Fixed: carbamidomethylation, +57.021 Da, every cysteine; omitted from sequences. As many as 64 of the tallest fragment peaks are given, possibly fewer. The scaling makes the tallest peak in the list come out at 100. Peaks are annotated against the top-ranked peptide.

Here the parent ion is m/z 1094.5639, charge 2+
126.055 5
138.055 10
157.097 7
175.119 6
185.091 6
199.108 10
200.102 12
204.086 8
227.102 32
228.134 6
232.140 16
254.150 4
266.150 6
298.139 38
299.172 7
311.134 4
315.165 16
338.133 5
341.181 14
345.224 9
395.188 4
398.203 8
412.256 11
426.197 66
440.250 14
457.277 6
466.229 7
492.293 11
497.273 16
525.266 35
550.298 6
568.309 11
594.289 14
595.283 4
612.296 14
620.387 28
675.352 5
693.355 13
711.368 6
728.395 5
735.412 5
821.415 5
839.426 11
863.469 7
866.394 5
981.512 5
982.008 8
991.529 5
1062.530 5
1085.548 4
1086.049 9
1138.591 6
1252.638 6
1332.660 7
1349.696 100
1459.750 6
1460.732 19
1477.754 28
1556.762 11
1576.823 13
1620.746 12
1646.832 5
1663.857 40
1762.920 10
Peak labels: 175.119 -> y1, 232.140 -> y2, 345.224 -> y3, 492.293 -> y4, 620.387 -> y5, 735.412 -> y6, 863.469 -> y7, 991.529 -> y8, 1138.591 -> y9, 1252.638 -> y10, 1349.696 -> y11, 675.352 -> y11++, 1477.754 -> y12, 1576.823 -> y13, 1663.857 -> y14, 1762.920 -> y15, 981.512 -> y17++, 227.102 -> b2, 298.139 -> b3, 426.197 -> b4, 525.266 -> b5, 612.296 -> b6, 711.368 -> b7, 839.426 -> b8, 1332.660 -> y11-NH3, 1459.750 -> y12-H2O, 1460.732 -> y12-NH3, 1646.832 -> y14-NH3, 594.289 -> b6-H2O, 693.355 -> b7-H2O, 821.415 -> b8-H2O, 199.108 -> a2, 398.203 -> a4, 497.273 -> a5, 1085.548 -> precursor-H2O++, 1086.049 -> precursor-NH3++, 200.102 -> AQ internal, 228.134 -> QV internal, 299.172 -> AQV internal, 315.165 -> QVS internal, 982.008 -> y17++ isotope
Candidate: PEAQVSVQPNFQQDKFLGR - very high, 99%
Chemical formula: C97H150N28O30
Calculated mass: 2187.1073 Da
Mass error: +2.7 ppm
Explained intensity: 80%
Cleavages seen: 17 of 18
Taxon: Homo sapiens
Measured neutral mass: 2187.113 Da
Order not fixed by the main ion series: P1-E2

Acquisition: The sample originates from Homo sapiens. Experimental condition: material: urine; clinical group: healthy; extract: protein fraction (ultrafiltration retentate, digested); fraction: fraction 6; method: LC-MS/MS, Q Exactive. The method of fragmentation was HCD.